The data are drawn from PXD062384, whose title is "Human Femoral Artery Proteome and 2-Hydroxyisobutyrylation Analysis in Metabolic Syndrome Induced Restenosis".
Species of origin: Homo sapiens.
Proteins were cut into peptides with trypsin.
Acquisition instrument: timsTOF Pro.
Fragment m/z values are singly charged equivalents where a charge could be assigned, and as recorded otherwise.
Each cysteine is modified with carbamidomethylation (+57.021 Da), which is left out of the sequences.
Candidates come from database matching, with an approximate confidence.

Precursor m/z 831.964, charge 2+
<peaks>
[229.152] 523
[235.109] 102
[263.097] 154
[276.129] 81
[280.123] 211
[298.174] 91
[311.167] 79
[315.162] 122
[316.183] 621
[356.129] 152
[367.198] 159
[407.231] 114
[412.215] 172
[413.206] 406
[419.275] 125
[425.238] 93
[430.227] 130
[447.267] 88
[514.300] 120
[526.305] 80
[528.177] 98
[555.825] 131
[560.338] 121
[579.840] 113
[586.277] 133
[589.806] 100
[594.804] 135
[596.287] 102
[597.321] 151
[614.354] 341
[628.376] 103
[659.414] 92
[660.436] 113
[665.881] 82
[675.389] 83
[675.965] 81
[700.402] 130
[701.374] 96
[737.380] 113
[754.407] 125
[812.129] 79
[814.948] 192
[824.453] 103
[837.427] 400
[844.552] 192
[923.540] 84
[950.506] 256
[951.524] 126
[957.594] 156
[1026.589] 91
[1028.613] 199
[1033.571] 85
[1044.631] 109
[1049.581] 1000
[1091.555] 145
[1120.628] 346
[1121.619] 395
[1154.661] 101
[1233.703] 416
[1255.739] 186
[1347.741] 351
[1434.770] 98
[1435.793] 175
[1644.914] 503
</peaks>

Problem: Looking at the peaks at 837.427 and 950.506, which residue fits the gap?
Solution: For a gap of 113.079, the match is leucine or isoleucine (L/I), with residue mass 113.084.

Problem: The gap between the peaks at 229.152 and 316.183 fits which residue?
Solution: gap=87.031; residue=serine (S); residue mass=87.032

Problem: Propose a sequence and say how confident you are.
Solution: DFQPVLHLVALNSPL (high, 99%)

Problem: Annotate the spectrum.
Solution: {"y2": 229.15, "a2": 235.11, "y3-H2O": 298.17, "y3": 316.18, "y4-H2O": 412.22, "y4-NH3": 413.21, "y4": 430.23, "y11-NH3++": 579.84, "y6-NH3": 597.32, "y6": 614.35, "y12-NH3++": 628.38, "b7": 837.43, "b8": 950.51, "b9": 1049.58, "b10": 1120.63, "b11": 1233.70, "y12-NH3": 1255.74, "b12": 1347.74, "b13": 1434.77}

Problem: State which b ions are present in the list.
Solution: b7, b8, b9, b10, b11, b12 and b13.

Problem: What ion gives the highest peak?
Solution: It is b9 at m/z 1049.581: the first 9 residues (DFQPVLHLV), charge 1+.